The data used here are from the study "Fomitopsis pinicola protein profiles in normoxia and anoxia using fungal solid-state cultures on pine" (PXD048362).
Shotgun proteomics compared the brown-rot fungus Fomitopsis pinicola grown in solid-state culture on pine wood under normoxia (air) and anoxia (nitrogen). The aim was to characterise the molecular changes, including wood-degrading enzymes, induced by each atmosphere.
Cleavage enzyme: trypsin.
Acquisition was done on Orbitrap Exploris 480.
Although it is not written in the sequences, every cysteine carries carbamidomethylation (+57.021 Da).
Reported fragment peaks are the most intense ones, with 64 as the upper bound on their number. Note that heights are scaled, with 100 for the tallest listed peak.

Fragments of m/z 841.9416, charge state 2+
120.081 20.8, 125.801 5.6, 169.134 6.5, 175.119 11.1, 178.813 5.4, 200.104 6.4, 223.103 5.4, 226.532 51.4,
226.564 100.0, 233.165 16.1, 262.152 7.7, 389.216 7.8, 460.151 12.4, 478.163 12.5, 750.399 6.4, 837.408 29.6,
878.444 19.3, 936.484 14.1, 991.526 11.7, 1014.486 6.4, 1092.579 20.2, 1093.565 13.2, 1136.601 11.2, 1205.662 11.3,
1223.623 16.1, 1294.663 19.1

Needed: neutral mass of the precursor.
The expression (m/z − 1.00728) × 2 evaluates to 1681.869 Da.

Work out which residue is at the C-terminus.
Arginine, symbol R.

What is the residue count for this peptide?
Length: 15 residues.

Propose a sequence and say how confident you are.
{"FLQASSLVGEEFISR": "99%"}

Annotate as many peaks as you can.
175.119 is y1 | 262.152 is y2 | 837.408 is y7 | 936.484 is y8 | 1136.601 is y10 | 1223.623 is y11 | 1294.663 is y12 | 389.216 is b3 | 233.165 is a2 | 120.081 is imm. F